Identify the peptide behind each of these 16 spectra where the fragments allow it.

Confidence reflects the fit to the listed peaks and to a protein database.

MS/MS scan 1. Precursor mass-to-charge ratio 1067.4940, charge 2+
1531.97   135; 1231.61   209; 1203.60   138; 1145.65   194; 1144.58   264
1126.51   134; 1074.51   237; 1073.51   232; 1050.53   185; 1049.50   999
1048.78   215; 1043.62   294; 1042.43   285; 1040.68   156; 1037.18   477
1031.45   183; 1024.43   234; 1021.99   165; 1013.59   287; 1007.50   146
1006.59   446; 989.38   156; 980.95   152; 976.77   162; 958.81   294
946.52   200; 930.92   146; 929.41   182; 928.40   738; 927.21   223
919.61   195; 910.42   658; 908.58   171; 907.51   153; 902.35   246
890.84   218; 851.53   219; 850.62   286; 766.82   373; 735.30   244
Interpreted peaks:
735.30,y7
1073.51,y11
1144.58,y12
1231.61,y13
902.35,b11
989.38,b12
1126.51,y12-H2O
928.40,y21-H2O²⁺
1042.43,b13-H2O
1145.65,y12 13C
Interpretation: GSDGGSAGAELSAPGPSPSAAFDK picked at isotope +1
Confidence: 90%
Runners-up: none close
Bond coverage: 4 of 23; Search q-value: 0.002; Protein: Plastid lipid-associated protein/fibrillin conserved domain-containing protein (CHLRE_14g611450v5, A0A2K3CX90); Precursor neutral mass: 2132.973 Da (M+1 peak)

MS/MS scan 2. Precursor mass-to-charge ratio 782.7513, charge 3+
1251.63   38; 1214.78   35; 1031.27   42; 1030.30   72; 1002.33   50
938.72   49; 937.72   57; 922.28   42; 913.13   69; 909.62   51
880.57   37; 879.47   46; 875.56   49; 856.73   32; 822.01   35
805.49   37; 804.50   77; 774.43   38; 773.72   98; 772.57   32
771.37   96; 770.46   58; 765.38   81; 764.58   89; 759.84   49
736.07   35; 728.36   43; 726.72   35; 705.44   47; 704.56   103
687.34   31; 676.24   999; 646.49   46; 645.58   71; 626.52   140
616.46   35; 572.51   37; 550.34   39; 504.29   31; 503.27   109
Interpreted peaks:
503.27,y4
616.46,y5
804.50,y7
875.56,y8
1002.33,y19²⁺
572.51,b11²⁺
1214.78,b12
736.07,b14²⁺
822.01,b16²⁺
922.28,b18²⁺
771.37,b15²⁺ or b7-NH3
504.29,y4 13C
805.49,y7 13C
Interpretation: KLTPANYIGNAAQQATSLPHHL picked at isotope +1
Confidence: 90%
Runners-up: none close
Bond coverage: 8 of 21; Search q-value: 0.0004; Precursor neutral mass: 2345.232 Da (M+1 peak)

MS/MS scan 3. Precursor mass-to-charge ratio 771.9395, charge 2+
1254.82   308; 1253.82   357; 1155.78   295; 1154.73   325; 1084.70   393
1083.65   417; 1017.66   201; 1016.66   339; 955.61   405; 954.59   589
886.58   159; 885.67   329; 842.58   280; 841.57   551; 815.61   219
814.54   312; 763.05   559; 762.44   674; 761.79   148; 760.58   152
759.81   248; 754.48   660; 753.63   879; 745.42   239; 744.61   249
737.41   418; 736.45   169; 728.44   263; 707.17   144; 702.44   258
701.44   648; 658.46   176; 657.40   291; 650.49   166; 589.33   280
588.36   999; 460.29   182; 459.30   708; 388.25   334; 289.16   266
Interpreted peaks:
289.16,y2
388.25,y3
459.30,y4
588.36,y5
701.44,y6
814.54,y7
885.67,y8
1016.66,y9
707.17,y13²⁺
657.40,b6
728.44,b7
841.57,b8
954.59,b9
1083.65,b10
1154.73,b11
1253.82,b12
762.44,prec-H2O²⁺
460.29,y4 13C
589.33,y5 13C
702.44,y6 13C
842.58,b8 13C
886.58,y8 13C
955.61,b9 13C
1017.66,y9 13C
1155.78,b11 13C
1254.82,b12 13C
Interpretation: EVLALMALLEAVNR picked at isotope +1
Confidence: 99%
Runners-up: none close
Bond coverage: 9 of 13; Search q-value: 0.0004; Protein: HECT-type E3 ubiquitin transferase (CHLRE_07g312900v5, A0A2K3DIG8); Precursor neutral mass: 1541.864 Da (M+1 peak)

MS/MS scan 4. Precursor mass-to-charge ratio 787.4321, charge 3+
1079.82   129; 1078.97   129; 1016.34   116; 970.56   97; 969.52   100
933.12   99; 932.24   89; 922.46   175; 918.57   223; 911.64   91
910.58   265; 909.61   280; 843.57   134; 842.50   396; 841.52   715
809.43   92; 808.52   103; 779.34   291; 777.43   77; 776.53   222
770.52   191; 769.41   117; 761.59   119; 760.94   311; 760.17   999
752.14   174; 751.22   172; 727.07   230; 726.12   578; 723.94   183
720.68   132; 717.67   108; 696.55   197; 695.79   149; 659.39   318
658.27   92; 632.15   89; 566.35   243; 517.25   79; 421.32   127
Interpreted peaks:
517.25,y5
841.52,y8
421.32,y8²⁺
969.52,y9
726.12,y13²⁺
776.53,y14²⁺
932.24,y17²⁺
1016.34,y19²⁺
909.61,b9
632.15,b12²⁺
760.17,b14²⁺
922.46,b17²⁺
1078.97,b20²⁺
808.52,b8 or b15²⁺
842.50,y8 13C
Interpretation: KVTPAPTLTPQQQQPQVQNAGK picked at isotope +1
Confidence: 85%
Runners-up: something unlisted, 15%
Bond coverage: 9 of 21; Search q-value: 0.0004; Protein: Uncharacterized protein (CHLRE_07g323450v5, A0A2K3DJ67); Precursor neutral mass: 2359.274 Da (M+1 peak)

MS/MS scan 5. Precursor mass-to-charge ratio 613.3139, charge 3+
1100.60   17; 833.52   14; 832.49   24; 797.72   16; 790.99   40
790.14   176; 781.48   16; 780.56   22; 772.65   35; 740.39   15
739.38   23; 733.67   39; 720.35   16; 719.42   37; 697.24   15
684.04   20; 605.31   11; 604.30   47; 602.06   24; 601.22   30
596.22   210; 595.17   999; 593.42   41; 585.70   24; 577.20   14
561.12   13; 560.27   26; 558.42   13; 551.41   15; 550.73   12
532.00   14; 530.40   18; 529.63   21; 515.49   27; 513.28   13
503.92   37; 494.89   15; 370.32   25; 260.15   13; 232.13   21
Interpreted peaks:
604.30,y5
719.42,y6
832.49,y7
733.67,y14²⁺
790.14,y15²⁺
780.56,b8
503.92,b10²⁺
232.13,a2
605.31,y5 13C
720.35,y6 13C
833.52,y7 13C
Interpretation: C(cam)VLVHGGGPEIN(deam)SWLAK
Confidence: 95%
Runners-up: none close
Bond coverage: 6 of 16; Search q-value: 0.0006; Protein: acetylglutamate kinase (CHLRE_01g015000v5, A8HPI1); Precursor neutral mass: 1836.920 Da

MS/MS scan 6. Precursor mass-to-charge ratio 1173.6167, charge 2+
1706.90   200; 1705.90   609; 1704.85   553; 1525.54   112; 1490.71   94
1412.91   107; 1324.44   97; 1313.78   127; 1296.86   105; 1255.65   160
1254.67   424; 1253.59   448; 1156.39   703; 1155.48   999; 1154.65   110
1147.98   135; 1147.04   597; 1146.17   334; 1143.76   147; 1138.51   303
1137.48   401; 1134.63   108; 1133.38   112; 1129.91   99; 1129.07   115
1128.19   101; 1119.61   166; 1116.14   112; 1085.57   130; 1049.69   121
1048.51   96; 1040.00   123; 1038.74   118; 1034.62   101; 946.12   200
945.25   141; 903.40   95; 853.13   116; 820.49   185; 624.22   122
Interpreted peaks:
820.49,y7
1034.62,y9
1296.86,y11
1704.85,y15
853.13,y15²⁺
1049.69,b9
1412.91,b12
1525.54,b13
624.22,b5-NH3
1705.90,y15 13C
Interpretation: QQQQQPPVDYVTISLLQTMK picked at isotope +1
Confidence: 70%
Runners-up: something unlisted, 30%
Precursor neutral mass: 2345.219 Da (M+1 peak)

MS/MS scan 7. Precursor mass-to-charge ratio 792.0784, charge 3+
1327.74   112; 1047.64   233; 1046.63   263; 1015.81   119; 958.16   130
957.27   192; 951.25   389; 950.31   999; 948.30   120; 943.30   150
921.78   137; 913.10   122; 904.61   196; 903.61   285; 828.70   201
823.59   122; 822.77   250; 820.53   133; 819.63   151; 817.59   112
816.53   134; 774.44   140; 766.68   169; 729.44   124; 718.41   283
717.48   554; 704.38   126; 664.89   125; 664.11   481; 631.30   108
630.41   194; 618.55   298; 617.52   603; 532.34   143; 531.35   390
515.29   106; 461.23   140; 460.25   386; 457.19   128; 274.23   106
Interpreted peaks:
274.23,y2
460.25,y4
531.35,y5
630.41,y6
717.48,y7
816.53,y8
903.61,y9
664.11,y12²⁺
822.77,y15²⁺
1015.81,y19²⁺
729.44,b7
1046.63,b10
828.70,b15²⁺
921.78,b17²⁺
957.27,b18²⁺
819.63,b15-H2O²⁺
461.23,y4 13C
532.34,y5 13C
718.41,y7 13C
904.61,y9 13C
Interpretation: LTKPSTTPGYPYYSVSVAGEVR picked at isotope +2
Confidence: 90%
Runners-up: none close
Bond coverage: 10 of 21; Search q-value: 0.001; Precursor neutral mass: 2373.213 Da (M+2 peak)

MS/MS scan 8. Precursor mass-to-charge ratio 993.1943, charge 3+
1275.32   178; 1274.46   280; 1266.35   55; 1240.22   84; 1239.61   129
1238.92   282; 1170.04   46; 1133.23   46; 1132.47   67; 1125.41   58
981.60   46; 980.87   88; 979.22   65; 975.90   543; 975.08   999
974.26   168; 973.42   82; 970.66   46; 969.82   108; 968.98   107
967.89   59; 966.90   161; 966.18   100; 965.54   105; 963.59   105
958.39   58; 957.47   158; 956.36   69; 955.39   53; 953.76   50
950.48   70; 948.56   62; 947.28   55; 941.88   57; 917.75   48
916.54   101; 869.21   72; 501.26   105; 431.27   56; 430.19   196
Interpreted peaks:
430.19,y4
501.26,y5
953.76,b20²⁺
1238.92,b25²⁺
1274.46,b26²⁺
965.54,b10-H2O
431.27,y4 13C
Interpretation: EALPVDTDAAQALAAAQVVATELQVAPASR picked at isotope +1
Confidence: 60%
Runners-up: something unlisted, 40%
Precursor neutral mass: 2976.561 Da (M+1 peak)

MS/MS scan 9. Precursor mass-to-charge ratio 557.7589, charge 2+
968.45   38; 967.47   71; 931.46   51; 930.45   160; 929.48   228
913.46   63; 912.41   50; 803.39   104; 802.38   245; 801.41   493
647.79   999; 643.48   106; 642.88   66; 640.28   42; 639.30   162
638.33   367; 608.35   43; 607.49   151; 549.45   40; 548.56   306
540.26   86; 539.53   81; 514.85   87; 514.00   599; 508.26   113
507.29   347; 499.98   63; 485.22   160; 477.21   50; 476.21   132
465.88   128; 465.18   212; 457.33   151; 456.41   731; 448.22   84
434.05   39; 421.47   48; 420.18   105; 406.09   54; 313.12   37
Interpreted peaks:
420.18,y3
507.29,y4
638.33,y5
801.41,y6
929.48,y7
465.18,y7²⁺
514.00,y8²⁺
313.12,b3
476.21,b4
967.47,b8
912.41,y7-NH3
456.41,y7-H2O²⁺
448.22,a4
548.56,prec-H2O²⁺
477.21,b4 13C
508.26,y4 13C
639.30,y5 13C
802.38,y6 13C
930.45,y7 13C
968.45,b8 13C
Interpretation: SPQYMSC(cam)IK picked at isotope +1
Confidence: 99%
Runners-up: none close
Bond coverage: 7 of 8; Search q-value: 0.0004; Protein: U2A'/phosphoprotein 32 family A C-terminal domain-containing protein (CHLRE_16g679600v5, A0A2K3CV63); Precursor neutral mass: 1113.503 Da (M+1 peak)

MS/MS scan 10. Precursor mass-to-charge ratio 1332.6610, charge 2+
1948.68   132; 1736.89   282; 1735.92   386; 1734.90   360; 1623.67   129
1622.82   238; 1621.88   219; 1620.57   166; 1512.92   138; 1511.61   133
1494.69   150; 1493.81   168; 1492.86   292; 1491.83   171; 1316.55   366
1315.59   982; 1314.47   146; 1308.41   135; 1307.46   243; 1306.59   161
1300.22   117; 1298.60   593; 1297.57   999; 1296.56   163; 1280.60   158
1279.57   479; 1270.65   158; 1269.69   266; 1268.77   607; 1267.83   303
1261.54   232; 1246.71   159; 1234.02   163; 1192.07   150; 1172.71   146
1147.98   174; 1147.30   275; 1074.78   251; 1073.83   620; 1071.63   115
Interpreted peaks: none
Interpretation: unidentified
Precursor neutral mass: 2663.307 Da

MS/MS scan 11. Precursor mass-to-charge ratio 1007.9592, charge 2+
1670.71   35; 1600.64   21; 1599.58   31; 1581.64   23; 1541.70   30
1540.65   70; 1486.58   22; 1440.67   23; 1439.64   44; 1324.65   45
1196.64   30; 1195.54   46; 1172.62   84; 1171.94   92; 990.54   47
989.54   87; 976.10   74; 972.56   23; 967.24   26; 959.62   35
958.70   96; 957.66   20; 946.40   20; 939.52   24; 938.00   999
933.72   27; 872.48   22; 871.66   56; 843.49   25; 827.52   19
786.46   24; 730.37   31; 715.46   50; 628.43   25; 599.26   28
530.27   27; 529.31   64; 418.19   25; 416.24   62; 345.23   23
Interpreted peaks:
345.23,y3
416.24,y4
529.31,y5
628.43,y6
715.46,y7
786.46,y8
1195.54,y11
1324.65,y12
1439.64,y13
1540.65,y14
958.70,y17²⁺
1486.58,b13
1599.58,b14
1670.71,b15
1581.64,b14-H2O
530.27,y5 13C
1196.64,y11 13C
1440.67,y13 13C
1541.70,y14 13C
1600.64,b14 13C
Interpretation: VM(ox)DITDEDMM(diox)ASVIAGIR
Confidence: 45%
Runners-up: VM(ox)DITDEDM(diox)MASVIAGIR, 40%
The fragments leave the site open.
Protein: 60S acidic ribosomal protein P0 (CHLRE_12g520500v5, A8J5Z0); Precursor neutral mass: 2013.904 Da

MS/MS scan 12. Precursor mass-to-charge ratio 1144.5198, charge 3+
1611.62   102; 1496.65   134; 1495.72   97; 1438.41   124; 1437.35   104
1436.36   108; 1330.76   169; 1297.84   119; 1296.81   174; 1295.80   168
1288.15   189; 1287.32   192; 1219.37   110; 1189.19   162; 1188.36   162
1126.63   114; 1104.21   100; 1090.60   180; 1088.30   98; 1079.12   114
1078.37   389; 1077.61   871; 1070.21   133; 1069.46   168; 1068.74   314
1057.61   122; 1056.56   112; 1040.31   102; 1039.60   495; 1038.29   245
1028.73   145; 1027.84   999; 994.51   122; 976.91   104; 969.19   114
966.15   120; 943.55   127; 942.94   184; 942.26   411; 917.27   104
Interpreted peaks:
1496.65,y15
976.91,y21²⁺
1068.74,y23²⁺
1188.36,y26²⁺
1611.62,y33²⁺
1056.56,b9
1295.80,b12
1219.37,b25²⁺
Interpretation: LPPAAHWPWPAAPSAGAADAGADEEGSN(deam)GGSSLC(cam)R
Confidence: 30%
Runners-up: LPPAAHWPWPAAPSAGAADAGADEEGSNGGSSLC(cam)R picked at isotope +1, 25%; something unlisted, 45%
The extra dalton could be deamidation or an isotope peak.
Precursor neutral mass: 3430.538 Da

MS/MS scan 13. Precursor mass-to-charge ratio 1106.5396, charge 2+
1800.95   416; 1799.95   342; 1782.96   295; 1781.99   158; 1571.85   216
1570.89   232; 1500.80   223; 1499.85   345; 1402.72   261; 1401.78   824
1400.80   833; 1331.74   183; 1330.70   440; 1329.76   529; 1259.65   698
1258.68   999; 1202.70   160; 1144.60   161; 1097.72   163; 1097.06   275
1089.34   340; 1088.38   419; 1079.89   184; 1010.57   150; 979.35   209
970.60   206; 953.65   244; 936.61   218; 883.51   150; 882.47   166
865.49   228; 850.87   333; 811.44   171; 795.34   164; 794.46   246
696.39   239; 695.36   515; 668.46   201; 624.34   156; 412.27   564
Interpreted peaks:
412.27,y4
668.46,y8
970.60,y12
1144.60,y14
1258.68,y16
1329.76,y17
1400.80,y18
1499.85,y19
1570.89,y20
811.44,b7
882.47,b8
953.65,b9
1010.57,b10
1799.95,b21
624.34,b5-NH3
695.36,b6-NH3
794.46,b7-NH3
865.49,b8-NH3
936.61,b9-NH3
1781.99,b21-H2O
1782.96,b21-NH3
1097.06,prec-H2O²⁺
696.39,b6-NH3 13C
795.34,b7-NH3 13C
1259.65,y16 13C
1330.70,y17 13C
1401.78,y18 13C
1500.80,y19 13C
1571.85,y20 13C
1800.95,b21 13C
Interpretation: QQQQQAVAAGGSSSSGAGAGAPPAK picked at isotope +1
Confidence: 90%
Runners-up: none close
Bond coverage: 10 of 24; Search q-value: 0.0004; Protein: Uncharacterized protein (CHLRE_14g614400v5, A0A2K3CXG7); Precursor neutral mass: 2211.065 Da (M+1 peak)

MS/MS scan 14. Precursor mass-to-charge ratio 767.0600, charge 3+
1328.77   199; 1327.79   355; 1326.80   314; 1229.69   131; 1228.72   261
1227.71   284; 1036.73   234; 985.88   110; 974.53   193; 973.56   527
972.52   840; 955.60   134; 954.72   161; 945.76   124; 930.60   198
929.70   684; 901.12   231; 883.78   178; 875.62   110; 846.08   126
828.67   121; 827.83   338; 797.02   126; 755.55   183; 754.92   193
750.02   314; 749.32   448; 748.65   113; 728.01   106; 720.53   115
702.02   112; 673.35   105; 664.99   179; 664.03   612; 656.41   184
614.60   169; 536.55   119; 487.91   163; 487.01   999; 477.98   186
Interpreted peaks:
673.35,y6
875.62,y8
972.52,y9
487.01,y9²⁺
536.55,y10²⁺
1227.71,b12
614.60,b12²⁺
1326.80,b13
664.03,b13²⁺
656.41,y6-NH3
748.65,y14-H2O²⁺
973.56,y9 13C
1228.72,b12 13C
Interpretation: LGADIIMALDDVVPTTTNDPAR picked at isotope +1
Confidence: 60%
Runners-up: something unlisted, 40%
Precursor neutral mass: 2298.158 Da (M+1 peak)

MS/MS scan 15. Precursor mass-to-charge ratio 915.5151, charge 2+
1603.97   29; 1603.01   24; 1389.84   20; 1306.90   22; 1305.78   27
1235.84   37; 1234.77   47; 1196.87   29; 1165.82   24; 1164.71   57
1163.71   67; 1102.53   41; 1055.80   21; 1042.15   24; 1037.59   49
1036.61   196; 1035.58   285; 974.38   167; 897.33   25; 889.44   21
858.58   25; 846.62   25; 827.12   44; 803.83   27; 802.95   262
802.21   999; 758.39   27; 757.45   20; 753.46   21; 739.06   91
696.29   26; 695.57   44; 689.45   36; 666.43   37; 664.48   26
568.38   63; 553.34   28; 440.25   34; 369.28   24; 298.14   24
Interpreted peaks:
1035.58,y9
1163.71,y10
1234.77,y11
1305.78,y12
753.46,y14²⁺
1603.01,y15
802.21,y15²⁺
858.58,y16²⁺
666.43,b7
1036.61,y9 13C
1164.71,y10 13C
1235.84,y11 13C
1306.90,y12 13C
1603.97,y15 13C
Interpretation: LIPEAAAKPISELAYSR picked at isotope +1
Confidence: 90%
Runners-up: none close
Bond coverage: 7 of 16; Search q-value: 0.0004; Protein: Pseudouridine synthase I TruA alpha/beta domain-containing protein (CHLRE_02g086050v5, A0A2K3E0W3); Precursor neutral mass: 1829.016 Da (M+1 peak)

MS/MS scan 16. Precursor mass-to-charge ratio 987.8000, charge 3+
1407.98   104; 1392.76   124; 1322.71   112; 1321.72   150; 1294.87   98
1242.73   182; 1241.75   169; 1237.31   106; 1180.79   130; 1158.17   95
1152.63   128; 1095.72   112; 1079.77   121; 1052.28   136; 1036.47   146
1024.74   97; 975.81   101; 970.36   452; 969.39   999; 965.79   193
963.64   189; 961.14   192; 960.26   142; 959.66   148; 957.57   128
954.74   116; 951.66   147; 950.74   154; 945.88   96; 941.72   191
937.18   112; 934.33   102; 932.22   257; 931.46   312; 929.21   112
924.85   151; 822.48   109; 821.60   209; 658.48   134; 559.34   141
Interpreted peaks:
559.34,y5
658.48,y6
821.60,y7
950.74,y8
1079.77,y9
1180.79,y10
934.33,y16²⁺
963.64,b9
1321.72,b12
1392.76,b13
941.72,b17²⁺
1407.98,b25²⁺
1294.87,y22-H2O²⁺
822.48,y7 13C
1322.71,b12 13C
Interpretation: GILAC(cam)LDGYMNIAMEQTEEYVNGQLK picked at isotope +1
Confidence: 85%
Runners-up: something unlisted, 15%
Bond coverage: 11 of 25; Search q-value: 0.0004; Protein: Sm domain-containing protein (CHLRE_03g151750v5, A8J2L7); Precursor neutral mass: 2960.378 Da (M+1 peak)

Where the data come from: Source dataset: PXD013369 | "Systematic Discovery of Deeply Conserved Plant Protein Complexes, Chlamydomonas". Sample: Chlamydomonas reinhardtii. Co-fractionation mass spectrometry (CF-MS) of Chlamydomonas reinhardtii native protein extracts, used to find conserved plant protein complexes. Whole-organism extract of strain UTEX 90 was separated by size exclusion and by ion exchange chromatography. An attempted nuclear extract of the cell-wall-less strain UTEX 2337 was separated by size exclusion. Each fraction was analysed by LC-MS/MS. Proteolysis was carried out with trypsin. MS2 resolution: low (0.5 m/z tolerance).